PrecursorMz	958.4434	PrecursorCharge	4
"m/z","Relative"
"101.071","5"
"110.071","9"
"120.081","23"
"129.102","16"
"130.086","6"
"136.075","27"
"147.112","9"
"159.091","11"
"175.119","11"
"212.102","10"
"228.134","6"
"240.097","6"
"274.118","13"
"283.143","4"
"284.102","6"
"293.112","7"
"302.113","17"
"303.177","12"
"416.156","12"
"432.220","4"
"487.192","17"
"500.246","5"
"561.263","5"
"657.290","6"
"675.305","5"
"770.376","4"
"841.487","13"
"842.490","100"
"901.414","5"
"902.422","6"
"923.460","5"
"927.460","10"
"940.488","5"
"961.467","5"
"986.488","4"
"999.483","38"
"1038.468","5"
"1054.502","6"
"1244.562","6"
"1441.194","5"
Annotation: [(147.112, "y1 +K"), (657.290, "y5"), (770.376, "y6 +I"), (901.414, "y7 +M"), (1038.468, "y8 +H"), (1441.194, "y25++"), (302.113, "b2 +DW"), (416.156, "b3 +N"), (487.192, "b4 +A"), (129.102, "y1-H2O"), (130.086, "y1-NH3"), (284.102, "b2-H2O"), (274.118, "a2"), (101.071, "imm(Q)"), (110.071, "imm(H)"), (120.081, "imm(F)"), (136.075, "imm(Y)"), (159.091, "imm(W)")]
Possible peptides:
1. DWNAWGGYN[Deamidated]GELQSLRPILSDFSNAHMIMYSEK [moderate]
2. DWNAWGGYNGELQSLRPILSDFSN[Deamidated]AHMIMYSEK [very weak]

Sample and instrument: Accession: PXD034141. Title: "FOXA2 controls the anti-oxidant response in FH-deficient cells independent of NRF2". Source organism: Mus musculus. The sample: strain: Fh1fl/fl cell line; material: cells; genotype: wild type (Fh1 floxed); time: 48 hours culture; extract: RIME immunoprecipitation, on-bead tryptic digest. The enzyme used for digestion was trypsin. The instrument was Q Exactive HF, and the fragmentation method was HCD.